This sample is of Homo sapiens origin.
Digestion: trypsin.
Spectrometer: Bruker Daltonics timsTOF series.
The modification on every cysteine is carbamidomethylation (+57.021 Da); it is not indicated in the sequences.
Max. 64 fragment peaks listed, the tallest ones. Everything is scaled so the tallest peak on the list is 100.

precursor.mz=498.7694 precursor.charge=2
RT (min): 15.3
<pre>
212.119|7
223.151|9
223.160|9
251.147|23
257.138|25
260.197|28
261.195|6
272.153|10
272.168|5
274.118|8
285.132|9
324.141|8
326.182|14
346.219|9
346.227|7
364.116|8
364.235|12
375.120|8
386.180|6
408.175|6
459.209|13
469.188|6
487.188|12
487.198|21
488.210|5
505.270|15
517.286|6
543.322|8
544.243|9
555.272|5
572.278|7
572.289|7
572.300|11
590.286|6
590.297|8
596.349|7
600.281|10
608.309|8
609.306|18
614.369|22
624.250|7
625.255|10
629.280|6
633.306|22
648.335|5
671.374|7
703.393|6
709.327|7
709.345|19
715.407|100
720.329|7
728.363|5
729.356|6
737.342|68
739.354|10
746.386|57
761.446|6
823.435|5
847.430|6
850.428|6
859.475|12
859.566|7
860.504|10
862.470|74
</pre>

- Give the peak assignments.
  y2 = 260.197; y5 = 633.306; y6 = 746.386; y7 = 859.475; b2 = 251.147; b3 = 364.235; b5 = 608.309; b6 = 737.342; b7 = 850.428; y6-NH3 = 729.356; b3-H2O = 346.227; b5-H2O = 590.297; a6 = 709.345; IEDE internal = 487.198

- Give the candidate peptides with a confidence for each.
  HIIEDEIK
Assignment confidence: 99%
Lower-ranked matches: none

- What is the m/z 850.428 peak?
  You are looking at b7 at m/z 850.428, which corresponds to the first 7 residues (HIIEDEI), charge 1+.

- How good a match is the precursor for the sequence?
  Calculated m/z 498.7717 implies an error of -4.5 ppm.

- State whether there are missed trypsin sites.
  It has none.

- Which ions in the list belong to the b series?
  b2, b3, b5, b6 and b7.